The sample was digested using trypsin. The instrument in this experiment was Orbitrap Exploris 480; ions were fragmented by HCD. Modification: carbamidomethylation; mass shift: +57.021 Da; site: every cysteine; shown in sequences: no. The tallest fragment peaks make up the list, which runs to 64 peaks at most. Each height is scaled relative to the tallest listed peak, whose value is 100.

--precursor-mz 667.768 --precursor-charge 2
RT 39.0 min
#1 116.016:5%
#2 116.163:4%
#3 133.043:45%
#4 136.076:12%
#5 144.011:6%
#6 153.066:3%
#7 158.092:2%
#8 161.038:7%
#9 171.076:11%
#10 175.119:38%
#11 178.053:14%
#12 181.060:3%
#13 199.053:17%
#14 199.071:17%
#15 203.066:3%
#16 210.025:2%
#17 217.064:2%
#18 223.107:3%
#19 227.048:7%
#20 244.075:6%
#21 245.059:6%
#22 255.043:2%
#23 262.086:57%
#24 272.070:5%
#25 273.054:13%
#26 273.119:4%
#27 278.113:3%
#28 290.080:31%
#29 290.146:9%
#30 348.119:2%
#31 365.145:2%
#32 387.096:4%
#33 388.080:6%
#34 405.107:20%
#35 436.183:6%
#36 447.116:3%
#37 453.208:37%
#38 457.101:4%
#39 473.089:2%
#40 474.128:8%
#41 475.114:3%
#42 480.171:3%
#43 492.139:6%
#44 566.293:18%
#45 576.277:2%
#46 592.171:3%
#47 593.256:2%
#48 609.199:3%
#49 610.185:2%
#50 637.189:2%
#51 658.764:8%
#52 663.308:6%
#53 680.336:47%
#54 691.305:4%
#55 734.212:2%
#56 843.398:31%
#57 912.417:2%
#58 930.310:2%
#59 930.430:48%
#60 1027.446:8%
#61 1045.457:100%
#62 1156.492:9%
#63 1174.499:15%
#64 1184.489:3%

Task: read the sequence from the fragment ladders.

For the precursor at m/z 667.768 in charge state 2+, the neutral mass is 1333.521 Da.

y ions read from the C-terminal end; the starting point is water plus a proton (19.018):
y1 175.119: +156.101 = R
y2 290.146: +115.027 = D
y3 453.208: +163.062 = Y
y4 566.293: +113.085 = L/I
y5 680.336: +114.043 = N
y6 843.398: +163.062 = Y
y7 930.430: +87.032 = S
y8 1045.457: +115.027 = D
y9 1174.499: +129.042 = E
How far from the last y ion to MH+? 160.03 = C(+57.02)

Here is the b series, read from the N-terminus and starting from a proton (1.007):
b2 290.080: +289.073 = a mass that would fit C(+57.02) + E
b3 405.107: +115.027 = D
b4 492.139: +87.032 = S

The peptide CEDSYNIYDR is the match, with a theoretical mass of 1333.524 Da. The steps do not tell L from I, so the letters chosen there are not shown by the ladders.

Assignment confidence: almost certain
What each peak is: y8 1045.457 | a2 262.086 | y7 930.430 | y5 680.336 | a1 133.043 | y1 175.119 | y3 453.208 | y6 843.398 | b2 290.080 | b3 405.107 | y4 566.293 | y9 1174.499 | immonium Y 136.076 | y2 290.146 | y9-H2O 1156.492 | b4-H2O 474.128 | y8-H2O 1027.446 | prec-H2O 2+ 658.764 | y3-NH3 436.183 | b4 492.139 | y5-NH3 663.308 | b2-H2O 272.070 | b3-H2O 387.096 | y2-NH3 273.119 | int. DSYN 480.171 | int. YN 278.113 | int. DS 203.066 | y1-NH3 158.092 | y7-H2O 912.417 | int. SYN 365.145 | b5-H2O 637.189